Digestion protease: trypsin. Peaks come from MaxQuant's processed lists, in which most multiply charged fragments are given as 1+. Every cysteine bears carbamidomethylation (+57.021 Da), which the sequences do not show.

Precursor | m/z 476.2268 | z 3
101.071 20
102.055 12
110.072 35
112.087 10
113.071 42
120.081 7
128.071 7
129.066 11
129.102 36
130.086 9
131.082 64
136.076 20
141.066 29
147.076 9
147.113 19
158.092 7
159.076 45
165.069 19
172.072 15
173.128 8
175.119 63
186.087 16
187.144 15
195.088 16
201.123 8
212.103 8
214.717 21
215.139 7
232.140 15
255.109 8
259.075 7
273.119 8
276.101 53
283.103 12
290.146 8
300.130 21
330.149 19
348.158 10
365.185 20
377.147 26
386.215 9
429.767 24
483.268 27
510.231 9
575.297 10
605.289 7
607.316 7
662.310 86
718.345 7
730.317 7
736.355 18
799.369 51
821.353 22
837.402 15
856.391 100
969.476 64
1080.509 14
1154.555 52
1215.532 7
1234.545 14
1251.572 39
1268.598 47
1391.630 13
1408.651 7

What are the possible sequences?
1. GTNGQLGHGESVDR [very strong]

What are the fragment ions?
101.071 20 Q immonium
102.055 12 E immonium
110.072 35 H immonium
112.087 10 R-NH3 immonium
113.071 42 unknown
120.081 7 unknown
128.071 7 unknown
129.066 11 unknown
129.102 36 unknown
130.086 9 unknown
131.082 64 a2
136.076 20 unknown
141.066 29 b2-H2O
147.076 9 unknown
147.113 19 unknown
158.092 7 y1-NH3
159.076 45 b2
165.069 19 unknown
172.072 15 int NG
173.128 8 unknown
175.119 63 y1
186.087 16 int GQ
187.144 15 unknown
195.088 16 int GH
201.123 8 unknown
212.103 8 unknown
214.717 21 unknown
215.139 7 unknown
232.140 15 unknown
255.109 8 b3-H2O
259.075 7 unknown
273.119 8 b3
276.101 53 unknown
283.103 12 unknown
290.146 8 y2
300.130 21 int NGQ
330.149 19 unknown
348.158 10 unknown
365.185 20 unknown
377.147 26 unknown
386.215 9 unknown
429.767 24 unknown
483.268 27 unknown
510.231 9 unknown
575.297 10 unknown
605.289 7 y5
607.316 7 unknown
662.310 86 y6
718.345 7 unknown
730.317 7 unknown
736.355 18 unknown
799.369 51 y7
821.353 22 unknown
837.402 15 unknown
856.391 100 y8
969.476 64 y9
1080.509 14 y10-NH3
1154.555 52 y11
1215.532 7 unknown
1234.545 14 b13-H2O
1251.572 39 y12-NH3
1268.598 47 y12
1391.630 13 unknown
1408.651 7 unknown

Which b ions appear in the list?
b2 and b3.

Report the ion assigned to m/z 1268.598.
The peak at m/z 1268.598 is y12: the last 12 residues (NGQLGHGESVDR), charge 1+.

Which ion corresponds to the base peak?
Peak m/z 856.391 -> y8: the last 8 residues (GHGESVDR), charge 1+.